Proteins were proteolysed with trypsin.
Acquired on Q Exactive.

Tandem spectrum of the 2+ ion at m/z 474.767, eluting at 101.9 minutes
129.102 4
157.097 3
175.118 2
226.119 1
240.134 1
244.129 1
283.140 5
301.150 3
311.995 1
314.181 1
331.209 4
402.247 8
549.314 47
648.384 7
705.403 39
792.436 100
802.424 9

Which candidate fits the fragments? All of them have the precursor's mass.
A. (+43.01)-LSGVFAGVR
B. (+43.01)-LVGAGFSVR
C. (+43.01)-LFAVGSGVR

Option A: (+43.01)-LSGVFAGVR.

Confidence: highly likely
Assignments:
mz,ion
792.436,y8+
549.314,y5+
705.403,y7+
402.247,y4+
648.384,y6+
283.140,b3-H2O+
129.102,a1+
331.209,y3+
157.097,b1+
301.150,b3+
175.118,y1+
226.119,b2-H2O+
314.181,y3-NH3+
244.129,b2+